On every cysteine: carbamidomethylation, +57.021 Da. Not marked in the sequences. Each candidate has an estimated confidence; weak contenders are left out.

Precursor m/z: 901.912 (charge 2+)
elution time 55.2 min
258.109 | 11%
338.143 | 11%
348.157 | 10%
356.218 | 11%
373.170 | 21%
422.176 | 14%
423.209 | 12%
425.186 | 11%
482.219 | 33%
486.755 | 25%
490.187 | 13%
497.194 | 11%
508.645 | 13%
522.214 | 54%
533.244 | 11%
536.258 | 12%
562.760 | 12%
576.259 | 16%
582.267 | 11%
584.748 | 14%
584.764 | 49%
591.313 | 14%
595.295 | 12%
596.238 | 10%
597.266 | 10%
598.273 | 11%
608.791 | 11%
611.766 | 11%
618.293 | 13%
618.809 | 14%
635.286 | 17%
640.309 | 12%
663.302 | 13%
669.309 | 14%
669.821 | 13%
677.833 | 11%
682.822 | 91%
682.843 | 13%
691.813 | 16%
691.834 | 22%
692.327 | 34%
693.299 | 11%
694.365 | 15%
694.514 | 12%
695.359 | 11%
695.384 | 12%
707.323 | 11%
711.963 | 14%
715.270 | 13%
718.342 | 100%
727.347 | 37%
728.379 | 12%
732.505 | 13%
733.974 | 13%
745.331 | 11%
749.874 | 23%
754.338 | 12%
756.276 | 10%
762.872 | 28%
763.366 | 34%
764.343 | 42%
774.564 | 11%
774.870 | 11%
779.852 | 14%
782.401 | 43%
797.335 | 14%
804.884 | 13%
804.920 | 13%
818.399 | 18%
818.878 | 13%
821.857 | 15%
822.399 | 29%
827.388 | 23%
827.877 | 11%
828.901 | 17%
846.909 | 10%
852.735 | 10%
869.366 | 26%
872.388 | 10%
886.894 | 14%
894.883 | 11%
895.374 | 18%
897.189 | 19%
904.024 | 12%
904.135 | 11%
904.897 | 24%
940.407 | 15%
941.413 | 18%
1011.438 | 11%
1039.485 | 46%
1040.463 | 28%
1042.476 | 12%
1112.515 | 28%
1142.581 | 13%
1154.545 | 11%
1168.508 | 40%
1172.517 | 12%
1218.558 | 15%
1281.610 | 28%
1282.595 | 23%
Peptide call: IASEMAHEAVELTAAEM, very high, 99%
Monoisotopic mass: 1801.8226 Da
Share of listed intensity explained: 35%
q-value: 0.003
Precursor neutral mass: 1801.809 Da
Termini: one end was not made by the enzyme
Order not shown by the fragments: I1-E8
Marked peaks: 522.21 y5, 764.34 y7 +EL, 869.37 b8, 940.41 b9 +A, 1039.49 b10 +V, 1168.51 b11 +E, 584.76 b11^2, 1281.61 b12 +L, 691.83 b13^2 +T, 727.35 b14^2 +A, 762.87 b15^2 +A, 827.39 b16^2 +E, 682.82 b13-H2O^2, 718.34 b14-H2O^2, 818.40 b16-H2O^2, 338.14 int AHE, 373.17 int TAAE

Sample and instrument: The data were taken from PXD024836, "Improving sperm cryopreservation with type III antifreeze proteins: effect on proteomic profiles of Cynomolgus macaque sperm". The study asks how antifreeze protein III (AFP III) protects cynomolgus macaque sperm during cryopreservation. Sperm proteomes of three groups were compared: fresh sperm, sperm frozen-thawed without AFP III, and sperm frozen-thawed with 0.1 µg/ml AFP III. Sample details: organism: Macaca fascicularis; material: sperm. enzyme=trypsin. Analysis was carried out on timsTOF Pro.